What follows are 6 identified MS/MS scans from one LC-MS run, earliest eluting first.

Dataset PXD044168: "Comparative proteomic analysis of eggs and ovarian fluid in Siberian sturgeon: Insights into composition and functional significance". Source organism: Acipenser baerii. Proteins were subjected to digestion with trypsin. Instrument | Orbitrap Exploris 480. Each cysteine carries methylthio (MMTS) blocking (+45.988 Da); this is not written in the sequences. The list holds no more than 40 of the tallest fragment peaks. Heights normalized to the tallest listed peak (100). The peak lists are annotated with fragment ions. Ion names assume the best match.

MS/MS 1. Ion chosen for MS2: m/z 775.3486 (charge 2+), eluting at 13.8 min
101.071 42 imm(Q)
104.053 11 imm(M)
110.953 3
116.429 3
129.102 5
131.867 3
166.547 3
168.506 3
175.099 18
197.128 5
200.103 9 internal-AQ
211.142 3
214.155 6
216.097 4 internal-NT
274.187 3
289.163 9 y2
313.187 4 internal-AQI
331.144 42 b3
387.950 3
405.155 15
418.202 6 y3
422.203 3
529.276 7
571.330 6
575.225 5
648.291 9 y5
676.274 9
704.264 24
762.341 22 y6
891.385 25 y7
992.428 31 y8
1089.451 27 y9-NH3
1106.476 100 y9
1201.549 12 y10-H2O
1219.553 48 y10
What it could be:
1. MAQINTENTEENR - very strong

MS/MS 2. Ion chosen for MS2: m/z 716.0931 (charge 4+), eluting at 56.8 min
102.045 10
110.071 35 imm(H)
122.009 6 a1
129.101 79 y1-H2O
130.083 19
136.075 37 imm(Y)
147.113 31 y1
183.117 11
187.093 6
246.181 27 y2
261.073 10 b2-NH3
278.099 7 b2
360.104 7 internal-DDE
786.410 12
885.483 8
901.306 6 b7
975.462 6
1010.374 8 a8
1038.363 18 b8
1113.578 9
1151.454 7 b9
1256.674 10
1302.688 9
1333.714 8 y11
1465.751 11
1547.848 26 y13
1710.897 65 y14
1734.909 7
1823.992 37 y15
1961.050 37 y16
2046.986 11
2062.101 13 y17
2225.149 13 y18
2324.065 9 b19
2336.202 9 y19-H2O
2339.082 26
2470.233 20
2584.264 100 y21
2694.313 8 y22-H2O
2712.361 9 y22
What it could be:
1. CKDDEYTHLYTLIVRPDNTYEVK - very strong

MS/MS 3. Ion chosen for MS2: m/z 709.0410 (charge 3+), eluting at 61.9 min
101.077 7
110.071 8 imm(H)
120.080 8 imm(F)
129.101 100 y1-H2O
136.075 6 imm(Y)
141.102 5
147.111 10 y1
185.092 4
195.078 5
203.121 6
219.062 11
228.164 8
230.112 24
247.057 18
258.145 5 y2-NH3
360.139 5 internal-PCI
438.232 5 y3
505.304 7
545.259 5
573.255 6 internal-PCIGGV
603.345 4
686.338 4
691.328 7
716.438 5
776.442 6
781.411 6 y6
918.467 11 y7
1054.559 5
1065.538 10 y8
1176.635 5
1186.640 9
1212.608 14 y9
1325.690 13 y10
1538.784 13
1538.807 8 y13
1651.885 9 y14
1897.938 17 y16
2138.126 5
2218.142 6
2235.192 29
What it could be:
1. VKPCIGGVIFFHETLYQK - strong

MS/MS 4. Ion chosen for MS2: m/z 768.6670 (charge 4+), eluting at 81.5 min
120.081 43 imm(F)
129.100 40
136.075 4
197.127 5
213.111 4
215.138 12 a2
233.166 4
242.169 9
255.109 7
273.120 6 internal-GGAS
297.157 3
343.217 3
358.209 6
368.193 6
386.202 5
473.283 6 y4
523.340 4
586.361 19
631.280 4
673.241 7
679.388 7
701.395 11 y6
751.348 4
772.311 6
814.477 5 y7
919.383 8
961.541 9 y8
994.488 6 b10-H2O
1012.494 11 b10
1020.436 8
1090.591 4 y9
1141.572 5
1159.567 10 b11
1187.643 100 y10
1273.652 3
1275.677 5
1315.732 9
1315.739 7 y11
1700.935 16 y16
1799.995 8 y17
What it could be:
1. ELASKPDVDGFLVGGASLKPEFIDIINAR - strong

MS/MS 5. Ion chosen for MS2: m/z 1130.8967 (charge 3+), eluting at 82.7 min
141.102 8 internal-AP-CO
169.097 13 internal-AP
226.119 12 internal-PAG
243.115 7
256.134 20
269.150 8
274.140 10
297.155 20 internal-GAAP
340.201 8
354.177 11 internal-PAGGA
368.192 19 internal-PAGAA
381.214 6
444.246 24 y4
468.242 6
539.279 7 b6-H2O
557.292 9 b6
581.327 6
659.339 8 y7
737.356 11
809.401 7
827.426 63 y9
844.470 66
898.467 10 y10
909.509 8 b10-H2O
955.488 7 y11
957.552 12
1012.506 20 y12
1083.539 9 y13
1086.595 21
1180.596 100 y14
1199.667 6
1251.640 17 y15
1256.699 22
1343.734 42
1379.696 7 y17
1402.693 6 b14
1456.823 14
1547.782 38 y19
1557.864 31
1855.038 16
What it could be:
1. ALASVDIGSLICNVGAGGGAAPAGAAPAGGAPAGSAPAEK - strong

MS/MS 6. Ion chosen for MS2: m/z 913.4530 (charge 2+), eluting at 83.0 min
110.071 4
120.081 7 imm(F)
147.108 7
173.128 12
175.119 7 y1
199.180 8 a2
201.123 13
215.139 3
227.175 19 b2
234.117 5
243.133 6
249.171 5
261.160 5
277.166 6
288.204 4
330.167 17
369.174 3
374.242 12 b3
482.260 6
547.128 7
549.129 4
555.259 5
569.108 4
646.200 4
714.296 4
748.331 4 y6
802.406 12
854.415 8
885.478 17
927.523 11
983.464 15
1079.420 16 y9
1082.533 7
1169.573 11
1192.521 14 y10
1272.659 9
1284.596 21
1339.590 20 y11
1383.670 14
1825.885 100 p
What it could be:
1. ILFIFIDSESEDNQR - very strong